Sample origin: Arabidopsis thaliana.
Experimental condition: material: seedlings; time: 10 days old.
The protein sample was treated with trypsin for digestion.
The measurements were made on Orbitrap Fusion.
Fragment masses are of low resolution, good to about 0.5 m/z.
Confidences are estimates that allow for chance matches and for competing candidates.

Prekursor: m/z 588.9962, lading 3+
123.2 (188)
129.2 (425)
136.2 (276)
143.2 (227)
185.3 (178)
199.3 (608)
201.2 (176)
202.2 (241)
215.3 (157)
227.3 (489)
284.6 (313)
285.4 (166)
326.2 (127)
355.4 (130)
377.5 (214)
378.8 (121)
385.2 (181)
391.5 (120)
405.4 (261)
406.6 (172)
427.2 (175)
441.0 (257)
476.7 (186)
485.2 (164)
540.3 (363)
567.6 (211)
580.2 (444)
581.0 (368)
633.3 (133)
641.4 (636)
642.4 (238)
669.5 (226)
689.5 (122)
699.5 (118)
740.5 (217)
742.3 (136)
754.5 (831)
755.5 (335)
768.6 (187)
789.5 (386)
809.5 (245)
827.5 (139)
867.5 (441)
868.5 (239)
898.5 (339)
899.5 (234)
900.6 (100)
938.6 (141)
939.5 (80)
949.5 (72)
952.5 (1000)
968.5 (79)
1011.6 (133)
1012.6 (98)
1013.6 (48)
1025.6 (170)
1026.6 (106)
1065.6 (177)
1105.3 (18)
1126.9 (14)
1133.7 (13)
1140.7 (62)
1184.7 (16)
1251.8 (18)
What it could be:
1. GVKPSSLASAIITYTEK (prob. 0.99)
Modified residues: none; Calculated monoisotopic mass: 1763.9669 Da; Mass error: -0.1 ppm; Cleavages seen: 8 of 16; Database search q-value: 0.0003; Measured neutral mass: 1763.967 Da; Order taken from the database: G1-K3, P4-L7, Y14-K17
Fragment ions:
123.2 (188) = none
129.2 (425) = a2 or y1-H2O
136.2 (276) = Y immonium
143.2 (227) = b3²⁺
185.3 (178) = none
199.3 (608) = none
201.2 (176) = none
202.2 (241) = none
215.3 (157) = none
227.3 (489) = none
284.6 (313) = none
285.4 (166) = none
326.2 (127) = none
355.4 (130) = none
377.5 (214) = none
378.8 (121) = none
385.2 (181) = none
391.5 (120) = none
405.4 (261) = b9-H2O²⁺
406.6 (172) = none
427.2 (175) = none
441.0 (257) = b10-H2O²⁺
476.7 (186) = none
485.2 (164) = none
540.3 (363) = y4
567.6 (211) = none
580.2 (444) = none
581.0 (368) = none
633.3 (133) = none
641.4 (636) = y5
642.4 (238) = y5+i
669.5 (226) = b7
689.5 (122) = none
699.5 (118) = none
740.5 (217) = b8
742.3 (136) = none
754.5 (831) = y6
755.5 (335) = y6+i
768.6 (187) = none
789.5 (386) = none
809.5 (245) = b9-H2O
827.5 (139) = b9
867.5 (441) = y7
868.5 (239) = y7+i
898.5 (339) = b10
899.5 (234) = b10+i
900.6 (100) = none
938.6 (141) = y8
939.5 (80) = y8+i
949.5 (72) = none
952.5 (1000) = none
968.5 (79) = none
1011.6 (133) = b11
1012.6 (98) = b11+i
1013.6 (48) = none
1025.6 (170) = y9
1026.6 (106) = y9+i
1065.6 (177) = none
1105.3 (18) = none
1126.9 (14) = none
1133.7 (13) = none
1140.7 (62) = none
1184.7 (16) = none
1251.8 (18) = none